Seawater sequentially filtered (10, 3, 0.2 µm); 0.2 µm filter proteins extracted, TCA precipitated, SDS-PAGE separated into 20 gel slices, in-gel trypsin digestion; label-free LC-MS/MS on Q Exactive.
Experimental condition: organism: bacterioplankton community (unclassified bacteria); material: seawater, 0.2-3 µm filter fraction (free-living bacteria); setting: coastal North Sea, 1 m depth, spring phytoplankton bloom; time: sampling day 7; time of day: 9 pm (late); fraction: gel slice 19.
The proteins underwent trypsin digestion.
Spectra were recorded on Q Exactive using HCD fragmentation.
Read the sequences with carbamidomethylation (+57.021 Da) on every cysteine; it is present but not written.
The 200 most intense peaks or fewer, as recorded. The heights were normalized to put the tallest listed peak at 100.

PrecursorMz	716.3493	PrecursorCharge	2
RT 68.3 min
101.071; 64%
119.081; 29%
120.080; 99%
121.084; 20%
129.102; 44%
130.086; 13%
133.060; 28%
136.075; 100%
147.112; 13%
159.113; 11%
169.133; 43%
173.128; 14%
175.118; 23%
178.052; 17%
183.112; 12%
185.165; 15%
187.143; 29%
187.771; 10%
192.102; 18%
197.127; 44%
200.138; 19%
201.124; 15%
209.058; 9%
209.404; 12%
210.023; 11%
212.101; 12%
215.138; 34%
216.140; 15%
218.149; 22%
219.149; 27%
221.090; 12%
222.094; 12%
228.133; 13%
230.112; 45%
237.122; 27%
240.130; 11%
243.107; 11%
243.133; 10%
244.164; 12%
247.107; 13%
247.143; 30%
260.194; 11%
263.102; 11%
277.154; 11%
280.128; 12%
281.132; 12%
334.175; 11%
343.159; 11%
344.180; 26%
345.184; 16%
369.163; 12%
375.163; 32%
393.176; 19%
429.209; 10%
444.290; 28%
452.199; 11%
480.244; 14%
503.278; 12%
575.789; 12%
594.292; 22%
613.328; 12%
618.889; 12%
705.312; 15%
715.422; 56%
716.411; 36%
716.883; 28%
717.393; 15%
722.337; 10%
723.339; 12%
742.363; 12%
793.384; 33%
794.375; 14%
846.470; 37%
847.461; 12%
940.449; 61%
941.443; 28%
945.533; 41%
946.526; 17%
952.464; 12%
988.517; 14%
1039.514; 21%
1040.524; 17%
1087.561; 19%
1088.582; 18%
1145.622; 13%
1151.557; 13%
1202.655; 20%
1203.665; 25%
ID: YTQVFAQNFDAK
Reliability: 0.99
Not ruled out: none
Monoisotopic mass: 1430.6830 Da
Matched intensity: 37%
Cleavages seen: 8 of 11
Observed mass: 1430.684 Da
Stretches of unproven order: Y1-Q3, F9-D10
Ions assigned: [(136.075, "imm. Y"), (120.080, "imm. F"), (101.071, "imm. Q"), (940.449, "y(8)"), (129.102, "y(1)-18"), (793.384, "y(7)"), (375.163, "b(3)-18"), (237.122, "a(2)"), (594.292, "y(5)"), (218.149, "y(2)"), (1039.514, "y(9)"), (121.084, "imm. F 13C"), (200.138, "y(2)-18"), (393.176, "b(3)"), (1040.524, "y(9) 13C"), (201.124, "y(2)-17"), (705.312, "y(6)-17"), (480.244, "y(4)"), (147.112, "y(1)"), (130.086, "y(1)-17"), (247.107, "b(2)-18"), (575.789, "y(10)-17^2"), (952.464, "b(8)"), (722.337, "y(6)")]